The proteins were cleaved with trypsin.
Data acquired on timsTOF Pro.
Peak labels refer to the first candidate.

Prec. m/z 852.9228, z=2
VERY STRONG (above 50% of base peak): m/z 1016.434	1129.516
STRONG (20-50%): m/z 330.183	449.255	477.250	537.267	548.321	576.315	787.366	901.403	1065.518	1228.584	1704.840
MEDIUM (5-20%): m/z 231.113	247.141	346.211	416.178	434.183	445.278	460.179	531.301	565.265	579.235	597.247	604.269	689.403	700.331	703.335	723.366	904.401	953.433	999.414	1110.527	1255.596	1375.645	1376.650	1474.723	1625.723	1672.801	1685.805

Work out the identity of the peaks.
{"537.267": "y5", "700.331": "y6 +Y", "787.366": "y7 +S", "901.403": "y8 +N", "1016.434": "y9 +D", "1129.516": "y10 +I", "565.265": "y10 2+", "1228.584": "y11 +V", "1375.645": "y12 +F", "1474.723": "y13 +V", "231.113": "b2 +MV", "330.183": "b3 +V", "477.250": "b4 +F", "576.315": "b5 +V", "689.403": "b6 +I", "1255.596": "b11", "723.366": "y7-CH4SO", "999.414": "y9-NH3", "1065.518": "y10-CH4SO", "449.255": "a4", "548.321": "a5", "247.141": "internal VF", "346.211": "internal VVF", "445.278": "internal VVFV", "1376.650": "y12 isotope"}

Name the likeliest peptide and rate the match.
MVVFVIDNSYSM(ox)VGK
Probability correct: 0.99

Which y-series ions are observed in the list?
y5, y6, y7, y8, y9, y10, y11, y12 and y13.

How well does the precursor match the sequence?
By calculation the m/z is 852.9204, which means an error of +2.8 ppm.

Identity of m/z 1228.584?
m/z 1228.584, ion y11, the last 11 residues (VIDNSYSMVGK), charge 1+.

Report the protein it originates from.
Inter-alpha-trypsin inhibitor heavy chain H3 (LOC113055109, A0A6P6KX48, Carassius auratus), residues 293 to 307; the same sequence is also encoded elsewhere (other genes: 1).